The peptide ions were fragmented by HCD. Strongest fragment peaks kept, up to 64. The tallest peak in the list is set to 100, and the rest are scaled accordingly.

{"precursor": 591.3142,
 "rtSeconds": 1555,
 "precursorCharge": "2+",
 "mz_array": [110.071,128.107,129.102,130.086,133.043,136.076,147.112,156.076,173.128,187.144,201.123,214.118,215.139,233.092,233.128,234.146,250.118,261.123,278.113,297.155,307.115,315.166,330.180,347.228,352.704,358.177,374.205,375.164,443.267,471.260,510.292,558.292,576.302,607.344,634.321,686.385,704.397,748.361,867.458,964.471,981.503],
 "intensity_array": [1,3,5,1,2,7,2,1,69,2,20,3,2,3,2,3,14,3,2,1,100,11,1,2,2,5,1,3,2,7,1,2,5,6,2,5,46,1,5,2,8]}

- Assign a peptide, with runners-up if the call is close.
  TVNYPPYISK (99%)

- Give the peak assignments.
  129.102: y(1)-H2O; 130.086: y(1)-NH3; 136.076: immonium Y; 147.112: y(1); 173.128: a(2); 201.123: b(2); 214.118: int(VN); 233.128: int(YP-CO); 234.146: y(2); 250.118: int(NY-CO); 261.123: int(YP); 278.113: int(NY); 297.155: b(3)-H2O; 315.166: b(3); 347.228: y(3); 352.704: y(6) 2+; 358.177: int(YPP); 374.205: int(PYI); 375.164: int(NYP); 471.260: int(PPYI); 510.292: y(4); 558.292: int(PPYIS); 607.344: y(5); 686.385: y(6)-H2O; 704.397: y(6); 867.458: y(7); 964.471: y(8)-NH3; 981.503: y(8)